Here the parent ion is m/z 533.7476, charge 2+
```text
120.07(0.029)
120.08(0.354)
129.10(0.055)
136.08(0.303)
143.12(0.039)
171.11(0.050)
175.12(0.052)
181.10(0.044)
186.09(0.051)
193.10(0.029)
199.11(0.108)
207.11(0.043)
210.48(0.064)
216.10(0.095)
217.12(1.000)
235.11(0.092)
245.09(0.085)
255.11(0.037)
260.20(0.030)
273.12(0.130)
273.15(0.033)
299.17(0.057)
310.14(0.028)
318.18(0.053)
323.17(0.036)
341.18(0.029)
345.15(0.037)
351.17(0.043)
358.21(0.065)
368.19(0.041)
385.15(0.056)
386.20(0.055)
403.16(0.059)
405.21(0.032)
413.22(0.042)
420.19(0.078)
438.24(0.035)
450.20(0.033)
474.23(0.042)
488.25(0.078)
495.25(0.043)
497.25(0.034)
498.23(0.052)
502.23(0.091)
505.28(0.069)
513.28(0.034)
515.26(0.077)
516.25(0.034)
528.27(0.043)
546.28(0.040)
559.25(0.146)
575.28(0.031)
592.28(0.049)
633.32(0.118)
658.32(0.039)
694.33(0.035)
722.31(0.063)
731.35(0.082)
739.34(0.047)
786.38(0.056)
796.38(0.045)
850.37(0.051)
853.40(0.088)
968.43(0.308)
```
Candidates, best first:
1) M[Oxidation]PSAVGYQPT (probable, 90%)
2) MP[Oxidation]SAVGYQPT (unlikely, 5%)
The site of the modification is ambiguous.
PTMs: oxidation on M1
Formula: C46H71N11O16S
Calculated mass: 1065.4801 Da
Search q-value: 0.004
Protein's organism: Arabidopsis thaliana
Precursor neutral mass: 1065.481 Da
Order not fixed by the main ion series: M1-P2, S3-A4
Interpreted peaks (top candidate):
```text
120.07(0.029) (y1)
120.08(0.354) (?)
129.10(0.055) (?)
136.08(0.303) (imm(Y))
143.12(0.039) (?)
171.11(0.050) (?)
175.12(0.052) (?)
181.10(0.044) (b2-CH4SO)
186.09(0.051) (?)
193.10(0.029) (?)
199.11(0.108) (y2-H2O)
207.11(0.043) (?)
210.48(0.064) (?)
216.10(0.095) (?)
217.12(1.000) (y2)
235.11(0.092) (?)
245.09(0.085) (b2)
255.11(0.037) (?)
260.20(0.030) (?)
273.12(0.130) (?)
273.15(0.033) (?)
299.17(0.057) (?)
310.14(0.028) (?)
318.18(0.053) (?)
323.17(0.036) (?)
341.18(0.029) (?)
345.15(0.037) (?)
351.17(0.043) (?)
358.21(0.065) (?)
368.19(0.041) (?)
385.15(0.056) (b4-H2O)
386.20(0.055) (?)
403.16(0.059) (b4)
405.21(0.032) (?)
413.22(0.042) (?)
420.19(0.078) (?)
438.24(0.035) (b5-CH4SO)
450.20(0.033) (?)
474.23(0.042) (a5)
488.25(0.078) (?)
495.25(0.043) (b6-CH4SO)
497.25(0.034) (?)
498.23(0.052) (?)
502.23(0.091) (b5)
505.28(0.069) (?)
513.28(0.034) (?)
515.26(0.077) (?)
516.25(0.034) (?)
528.27(0.043) (?)
546.28(0.040) (?)
559.25(0.146) (b6)
575.28(0.031) (internal PSAVGY)
592.28(0.049) (?)
633.32(0.118) (?)
658.32(0.039) (b7-CH4SO)
694.33(0.035) (a7)
722.31(0.063) (b7)
731.35(0.082) (?)
739.34(0.047) (?)
786.38(0.056) (b8-CH4SO)
796.38(0.045) (?)
850.37(0.051) (b8)
853.40(0.088) (?)
968.43(0.308) (?)
```

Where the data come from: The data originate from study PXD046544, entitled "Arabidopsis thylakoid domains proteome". Taxon: Arabidopsis thaliana. Sample details: strain: Col-0; genotype: wild type; material: thylakoid stroma lamellae fraction. Digestion protease: trypsin. Fragmentation was carried out by HCD, with Q Exactive as the instrument.